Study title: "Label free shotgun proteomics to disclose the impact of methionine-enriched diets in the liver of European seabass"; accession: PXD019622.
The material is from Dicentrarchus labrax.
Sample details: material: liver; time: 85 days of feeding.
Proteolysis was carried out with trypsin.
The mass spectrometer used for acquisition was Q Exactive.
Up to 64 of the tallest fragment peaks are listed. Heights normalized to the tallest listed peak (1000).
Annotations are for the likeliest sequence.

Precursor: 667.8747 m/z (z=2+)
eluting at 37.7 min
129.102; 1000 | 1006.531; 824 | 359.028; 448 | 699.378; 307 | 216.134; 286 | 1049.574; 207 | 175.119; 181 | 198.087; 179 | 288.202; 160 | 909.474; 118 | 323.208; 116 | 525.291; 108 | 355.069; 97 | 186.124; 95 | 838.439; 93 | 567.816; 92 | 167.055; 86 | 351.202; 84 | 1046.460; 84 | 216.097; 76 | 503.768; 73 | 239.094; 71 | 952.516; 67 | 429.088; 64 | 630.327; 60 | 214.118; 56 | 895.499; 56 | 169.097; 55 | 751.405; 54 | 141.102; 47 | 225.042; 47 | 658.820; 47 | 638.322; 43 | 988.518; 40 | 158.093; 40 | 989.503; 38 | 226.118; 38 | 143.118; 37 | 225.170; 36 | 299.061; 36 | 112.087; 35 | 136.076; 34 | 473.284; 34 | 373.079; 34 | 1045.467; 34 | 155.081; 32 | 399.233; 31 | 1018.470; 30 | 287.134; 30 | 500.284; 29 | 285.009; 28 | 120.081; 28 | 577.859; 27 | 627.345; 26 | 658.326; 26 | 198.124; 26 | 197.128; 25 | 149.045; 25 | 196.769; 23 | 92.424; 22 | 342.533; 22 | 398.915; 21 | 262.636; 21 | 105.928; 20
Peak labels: 175.119 y1 +R | 638.322 y5 | 751.405 y6 +L | 838.439 y7 +S | 909.474 y8 +A | 1006.531 y9 +P | 503.768 y9++ | 567.816 y10++ +K | 158.093 y1-NH3 | 988.518 y9-H2O | 989.503 y9-NH3 | 112.087 imm(R-NH3) | 136.076 imm(Y)
Proposed peptide: LSKPASLNSYVR
Match probability: 0.99
Intensity explained: 26%
Bonds covered: 7 of 11
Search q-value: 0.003
Observed mass: 1333.735 Da
Order not shown by the fragments: L1-S2, N8-V11